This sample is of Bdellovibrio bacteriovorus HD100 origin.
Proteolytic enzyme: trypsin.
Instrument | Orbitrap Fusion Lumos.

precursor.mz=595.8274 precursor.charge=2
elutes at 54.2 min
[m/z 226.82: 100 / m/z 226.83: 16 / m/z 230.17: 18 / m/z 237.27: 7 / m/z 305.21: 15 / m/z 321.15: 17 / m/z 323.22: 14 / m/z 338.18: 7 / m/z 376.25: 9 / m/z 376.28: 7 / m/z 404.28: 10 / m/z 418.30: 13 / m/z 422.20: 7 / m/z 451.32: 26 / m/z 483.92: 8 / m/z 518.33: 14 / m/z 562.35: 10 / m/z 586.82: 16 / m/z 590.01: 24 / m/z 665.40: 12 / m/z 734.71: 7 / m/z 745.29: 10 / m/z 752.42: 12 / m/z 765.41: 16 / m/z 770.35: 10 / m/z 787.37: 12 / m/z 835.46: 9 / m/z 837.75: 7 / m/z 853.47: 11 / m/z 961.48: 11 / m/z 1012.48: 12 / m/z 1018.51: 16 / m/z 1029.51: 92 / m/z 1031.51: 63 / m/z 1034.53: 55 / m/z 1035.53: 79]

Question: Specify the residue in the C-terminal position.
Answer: R (arginine).

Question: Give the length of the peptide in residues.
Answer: It contains 7 residues.

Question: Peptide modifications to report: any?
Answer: Yes. What should be reported: a TMTpro tag on the N-terminus.

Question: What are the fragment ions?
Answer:
338.18: y2 +YR
787.37: y6
404.28: b1 +(+304.21)-V
518.33: b2 +N
665.40: b3 +F
752.42: b4 +S
853.47: b5 +T
321.15: y2-17
422.20: y3-17
770.35: y6-17
835.46: b5-18
376.28: a1
586.82: precursor-18(2+)
305.21: intact tag

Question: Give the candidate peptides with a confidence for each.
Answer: (+304.21)-VNFSTYR
Conf.: 0.99
Other possibilities: none found

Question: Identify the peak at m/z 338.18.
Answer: You are looking at y2 at m/z 338.18, which corresponds to the last 2 residues (YR), charge 1+.

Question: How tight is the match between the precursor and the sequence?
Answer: Calc. m/z 595.8281, error -1.1 ppm.